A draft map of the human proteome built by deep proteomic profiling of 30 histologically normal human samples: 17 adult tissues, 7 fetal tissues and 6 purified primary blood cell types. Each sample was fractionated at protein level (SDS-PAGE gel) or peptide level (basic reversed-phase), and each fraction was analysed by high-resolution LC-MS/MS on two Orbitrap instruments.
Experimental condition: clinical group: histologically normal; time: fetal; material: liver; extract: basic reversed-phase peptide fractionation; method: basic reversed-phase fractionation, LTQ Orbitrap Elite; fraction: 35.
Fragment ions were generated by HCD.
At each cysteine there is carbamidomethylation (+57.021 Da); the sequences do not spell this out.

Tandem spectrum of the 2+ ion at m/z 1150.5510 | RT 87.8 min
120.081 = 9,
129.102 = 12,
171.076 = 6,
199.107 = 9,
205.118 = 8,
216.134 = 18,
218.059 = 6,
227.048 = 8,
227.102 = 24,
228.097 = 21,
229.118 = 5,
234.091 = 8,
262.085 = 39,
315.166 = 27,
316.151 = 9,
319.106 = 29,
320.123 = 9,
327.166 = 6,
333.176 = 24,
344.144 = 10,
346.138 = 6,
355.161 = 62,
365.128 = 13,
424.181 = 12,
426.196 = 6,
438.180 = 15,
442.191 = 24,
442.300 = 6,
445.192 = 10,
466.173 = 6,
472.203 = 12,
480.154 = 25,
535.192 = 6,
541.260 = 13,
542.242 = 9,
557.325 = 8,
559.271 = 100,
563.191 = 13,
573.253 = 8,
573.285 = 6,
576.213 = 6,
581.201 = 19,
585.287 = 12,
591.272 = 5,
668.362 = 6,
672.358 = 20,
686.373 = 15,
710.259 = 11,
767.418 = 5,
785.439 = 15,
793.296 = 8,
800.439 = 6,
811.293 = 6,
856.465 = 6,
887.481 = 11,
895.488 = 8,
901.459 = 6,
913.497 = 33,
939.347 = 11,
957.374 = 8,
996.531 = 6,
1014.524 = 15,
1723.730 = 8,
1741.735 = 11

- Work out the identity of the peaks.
  120.081: imm(F)
199.107: int PE-CO
205.118: y2
216.134: int SK
218.059: int CG
227.102: int PE
229.118: int VE
234.091: a2
262.085: b2
315.166: y3-H2O
316.151: y3-NH3
319.106: b3
320.123: int GFD
333.176: y3
344.144: int VED
355.161: int PEQ
365.128: int CGF
438.180: a4
442.191: int PEQS
442.300: int ISKI
445.192: y4-NH3
466.173: b4
480.154: int CGFD
541.260: y5-H2O
542.242: y5-NH3
559.271: y5
563.191: b5-H2O
581.201: b5
672.358: y6
710.259: b6-H2O
887.481: y8
957.374: b9

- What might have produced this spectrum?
  TCGFDFTGAVEDISKIPEQSV
Estimated confidence: 99%

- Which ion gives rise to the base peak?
  Peak m/z 559.271 -> y5: the last 5 residues (PEQSV), charge 1+.

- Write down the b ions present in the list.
  b2, b3, b4, b5 and b9.